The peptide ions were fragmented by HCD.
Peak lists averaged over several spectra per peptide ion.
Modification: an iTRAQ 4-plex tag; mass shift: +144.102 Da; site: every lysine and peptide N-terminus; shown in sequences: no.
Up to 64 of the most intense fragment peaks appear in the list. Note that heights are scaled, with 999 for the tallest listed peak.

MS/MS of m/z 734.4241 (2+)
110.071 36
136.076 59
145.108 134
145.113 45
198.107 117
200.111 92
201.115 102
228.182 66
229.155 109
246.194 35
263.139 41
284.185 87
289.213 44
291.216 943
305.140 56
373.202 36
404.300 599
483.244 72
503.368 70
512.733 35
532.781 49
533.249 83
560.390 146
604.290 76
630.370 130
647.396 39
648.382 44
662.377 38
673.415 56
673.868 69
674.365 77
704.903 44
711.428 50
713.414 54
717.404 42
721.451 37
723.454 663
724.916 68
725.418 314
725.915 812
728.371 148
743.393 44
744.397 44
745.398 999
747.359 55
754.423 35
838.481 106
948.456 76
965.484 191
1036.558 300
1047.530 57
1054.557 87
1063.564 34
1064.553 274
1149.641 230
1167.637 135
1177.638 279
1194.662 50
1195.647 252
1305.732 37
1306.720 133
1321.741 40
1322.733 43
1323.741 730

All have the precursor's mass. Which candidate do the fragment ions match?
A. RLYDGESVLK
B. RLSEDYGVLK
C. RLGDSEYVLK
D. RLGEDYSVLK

B (RLSEDYGVLK).

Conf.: 0.99
Assignments:
* 136.076 = imm. Y
* 145.108 = intact tag
* 291.216 = y1+
* 373.202 = b5++
* 404.300 = y2+
* 483.244 = b7++
* 503.368 = y3+
* 532.781 = b8++
* 560.390 = y4+
* 630.370 = b4+
* 717.404 = a5+
* 723.454 = y5+
* 725.418 = precursor-H2O++
* 725.915 = precursor-NH3++
* 728.371 = b5-NH3+
* 745.398 = b5+
* 838.481 = y6+
* 948.456 = b7-NH3+
* 965.484 = b7+
* 1036.558 = a8+
* 1047.530 = b8-NH3+
* 1054.557 = y8+
* 1064.553 = b8+
* 1149.641 = y9-H2O+
* 1167.637 = y9+
* 1177.638 = b9+